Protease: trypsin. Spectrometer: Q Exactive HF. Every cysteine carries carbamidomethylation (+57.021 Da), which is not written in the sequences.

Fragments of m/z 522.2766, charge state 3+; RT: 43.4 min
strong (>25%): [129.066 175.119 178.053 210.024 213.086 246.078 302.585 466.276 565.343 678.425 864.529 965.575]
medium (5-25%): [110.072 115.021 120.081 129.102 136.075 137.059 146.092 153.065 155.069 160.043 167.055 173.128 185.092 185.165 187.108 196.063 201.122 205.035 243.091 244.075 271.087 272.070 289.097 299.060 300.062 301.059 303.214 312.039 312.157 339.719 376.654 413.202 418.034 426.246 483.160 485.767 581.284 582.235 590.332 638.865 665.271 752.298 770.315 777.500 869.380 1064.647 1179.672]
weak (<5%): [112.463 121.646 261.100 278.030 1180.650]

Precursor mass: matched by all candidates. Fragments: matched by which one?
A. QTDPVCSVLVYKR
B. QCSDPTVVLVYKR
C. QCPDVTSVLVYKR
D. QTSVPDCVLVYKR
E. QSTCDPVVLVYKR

C, sequence QCPDVTSVLVYKR. How many b and y ions match? 8 for A, 9 for B, 14 for C, 7 for D and 7 for E.

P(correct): 0.99
Fragment ions: {"136.075": "Imm-Y", "175.119": "y1", "261.100": "a2", "271.087": "b2-18", "272.070": "b2-17", "289.097": "b2", "303.214": "y2", "312.157": "PDV internal", "339.719": "y5^2+", "413.202": "PDVT internal", "426.246": "y11^3+", "466.276": "y3", "483.160": "b4-18", "565.343": "y4", "582.235": "b5-18", "590.332": "y10^2+", "638.865": "y11^2+", "678.425": "y5", "770.315": "b7-18", "777.500": "y6", "864.529": "y7", "869.380": "b8-18", "965.575": "y8", "1064.647": "y9", "1179.672": "y10"}